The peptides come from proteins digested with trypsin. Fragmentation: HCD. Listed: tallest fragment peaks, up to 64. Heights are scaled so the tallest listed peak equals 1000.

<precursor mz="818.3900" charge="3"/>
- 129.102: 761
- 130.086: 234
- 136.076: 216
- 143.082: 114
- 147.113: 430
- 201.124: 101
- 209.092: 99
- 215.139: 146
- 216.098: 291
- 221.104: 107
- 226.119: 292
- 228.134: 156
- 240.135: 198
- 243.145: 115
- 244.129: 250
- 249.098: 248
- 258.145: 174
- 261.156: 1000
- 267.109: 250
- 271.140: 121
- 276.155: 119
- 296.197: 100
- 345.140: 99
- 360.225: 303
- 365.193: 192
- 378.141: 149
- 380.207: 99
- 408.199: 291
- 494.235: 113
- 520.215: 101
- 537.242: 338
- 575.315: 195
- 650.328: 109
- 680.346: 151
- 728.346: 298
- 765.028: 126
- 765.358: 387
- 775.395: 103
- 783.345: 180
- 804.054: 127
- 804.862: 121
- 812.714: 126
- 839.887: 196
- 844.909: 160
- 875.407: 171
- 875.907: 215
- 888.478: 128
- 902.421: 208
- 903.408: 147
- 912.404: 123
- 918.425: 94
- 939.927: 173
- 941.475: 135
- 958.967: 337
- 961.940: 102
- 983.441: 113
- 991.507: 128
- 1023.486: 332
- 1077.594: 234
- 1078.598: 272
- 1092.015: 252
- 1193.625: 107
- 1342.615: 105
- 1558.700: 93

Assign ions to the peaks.
ion	m/z
y1	147.113
y2	261.156
y3	360.225
y5	575.315
y7	775.395
y8	888.478
y12++	680.346
y15++	844.909
y16++	902.421
y17++	958.967
y18++	1023.486
y19++	1092.015
y19+++	728.346
b1	143.082
b2	271.140
b3	408.199
b4	537.242
b5	650.328
b6	765.358
b13++	783.345
b14++	839.887
b15++	875.407
b16++	939.927
b17++	983.441
y1-H2O	129.102
y1-NH3	130.086
y2-NH3	244.129
b4-NH3	520.215
a2	243.145
a3	380.207
p-NH3+++	812.714
internal SQ	216.098
internal QV	228.134
internal HE-H2O	249.098
internal HE	267.109
internal ESQ	345.140
b15++ M+1	875.907

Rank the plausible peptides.
(carb)-VQHELDEAEERADIAESQVNK - 99%